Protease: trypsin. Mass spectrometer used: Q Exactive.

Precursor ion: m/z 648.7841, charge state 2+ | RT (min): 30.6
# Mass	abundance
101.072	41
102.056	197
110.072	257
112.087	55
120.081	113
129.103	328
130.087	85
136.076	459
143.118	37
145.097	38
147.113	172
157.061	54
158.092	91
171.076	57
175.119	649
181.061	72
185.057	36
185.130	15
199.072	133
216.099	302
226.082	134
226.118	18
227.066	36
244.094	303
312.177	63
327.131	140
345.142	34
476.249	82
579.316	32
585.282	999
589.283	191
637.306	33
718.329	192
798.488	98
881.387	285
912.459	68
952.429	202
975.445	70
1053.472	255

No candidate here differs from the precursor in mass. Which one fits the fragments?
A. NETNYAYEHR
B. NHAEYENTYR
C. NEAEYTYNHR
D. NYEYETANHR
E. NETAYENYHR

The answer is E, NETAYENYHR.

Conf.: 99%
Fragment assignments: 102.06 -> imm(E), 110.07 -> imm(H), 112.09 -> imm(R-NH3), 136.08 -> imm(Y), 158.09 -> y1-NH3, 175.12 -> y1, 216.10 -> a2, 226.08 -> b2-H2O, 227.07 -> b2-NH3, 244.09 -> b2, 312.18 -> y2, 327.13 -> b3-H2O, 345.14 -> b3, 589.28 -> y4, 718.33 -> y5, 881.39 -> y6, 952.43 -> y7, 1053.47 -> y8